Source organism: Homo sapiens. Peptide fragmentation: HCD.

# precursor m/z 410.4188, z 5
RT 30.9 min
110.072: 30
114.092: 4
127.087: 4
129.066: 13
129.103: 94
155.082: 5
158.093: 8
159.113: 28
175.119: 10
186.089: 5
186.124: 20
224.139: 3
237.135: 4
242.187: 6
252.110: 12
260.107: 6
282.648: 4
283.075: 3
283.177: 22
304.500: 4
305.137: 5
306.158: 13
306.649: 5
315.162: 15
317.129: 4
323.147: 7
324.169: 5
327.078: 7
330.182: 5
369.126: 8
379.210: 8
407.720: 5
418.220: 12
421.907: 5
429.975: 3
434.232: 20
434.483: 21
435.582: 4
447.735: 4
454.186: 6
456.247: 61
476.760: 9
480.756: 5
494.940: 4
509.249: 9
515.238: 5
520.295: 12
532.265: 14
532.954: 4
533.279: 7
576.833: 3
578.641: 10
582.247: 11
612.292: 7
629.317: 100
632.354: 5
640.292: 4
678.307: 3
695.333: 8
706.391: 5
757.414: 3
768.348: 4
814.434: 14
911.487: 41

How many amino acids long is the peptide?
It has 19 residues.

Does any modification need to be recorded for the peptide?
No, there is none to report.

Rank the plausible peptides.
GASVHNAMQLKPGKPNGWR - near certain, 99%

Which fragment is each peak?
629.317: y5+
456.247: y8++
911.487: y8+
110.072: imm. H
283.177: internal KPG
186.124: internal GK
814.434: y7+
532.265: y4+
129.066: b2+
306.158: internal SVH-H2O
252.110: internal HN
520.295: y9++
418.220: y3+
578.641: y15+++
175.119: y1+
379.210: y6++
158.093: y1-NH3+
612.292: y5-NH3+
323.147: internal HNA
242.187: internal LK
260.107: internal MQ
454.186: internal HNAM
515.238: y4-NH3+
324.169: internal SVH
632.354: y11-NH3++
306.649: y5-NH3++
706.391: y12++
407.720: y7++
155.082: internal PG
186.089: internal NA
447.735: y8-NH3++
237.135: internal VH
532.954: y14+++
768.348: b8+
304.500: y8+++
127.087: internal PG-CO
317.129: internal NAM
494.940: y13+++
576.833: y10++
757.414: y6+

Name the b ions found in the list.
b2 and b8.

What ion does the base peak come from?
The ion y5+ accounts for m/z 629.317: the last 5 residues (PNGWR), charge 1+.

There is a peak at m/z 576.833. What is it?
Ion: y10++. m/z: 576.833. Corresponds to the last 10 residues (LKPGKPNGWR), charge 2+.